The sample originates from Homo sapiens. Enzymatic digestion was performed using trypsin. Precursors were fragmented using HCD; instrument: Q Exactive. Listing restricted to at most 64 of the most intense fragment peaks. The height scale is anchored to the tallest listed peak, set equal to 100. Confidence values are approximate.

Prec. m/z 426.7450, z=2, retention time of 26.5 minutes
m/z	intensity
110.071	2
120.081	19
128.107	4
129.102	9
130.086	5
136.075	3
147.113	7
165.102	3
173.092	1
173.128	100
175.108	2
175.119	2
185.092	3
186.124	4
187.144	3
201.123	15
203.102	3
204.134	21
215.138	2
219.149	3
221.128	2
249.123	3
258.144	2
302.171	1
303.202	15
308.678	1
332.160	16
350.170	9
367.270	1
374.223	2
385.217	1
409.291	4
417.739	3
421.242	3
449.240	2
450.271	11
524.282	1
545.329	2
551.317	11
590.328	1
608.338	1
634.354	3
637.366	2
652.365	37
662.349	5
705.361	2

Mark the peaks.
* 147.113 = y1 +K
* 204.134 = y2 +G
* 303.202 = y3 +V
* 450.271 = y4 +F
* 551.317 = y5 +T
* 652.365 = y6 +T
* 201.123 = b2 +SL
* 302.171 = b3 +T
* 129.102 = y1-H2O
* 130.086 = y1-NH3
* 186.124 = y2-H2O
* 634.354 = y6-H2O
* 374.223 = y7-H2O(2+)
* 173.128 = a2
* 417.739 = prec-H2O(2+)
* 175.108 = TT-CO internal
* 185.092 = TT-H2O internal
* 187.144 = LT-CO internal
* 203.102 = TT internal
* 215.138 = LT internal
* 221.128 = TF-CO internal
* 249.123 = TF internal
* 332.160 = TTF-H2O internal
* 350.170 = TTF internal
* 449.240 = TTFV internal
* 120.081 = F immonium

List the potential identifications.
{"SLTTFVGK": 0.99}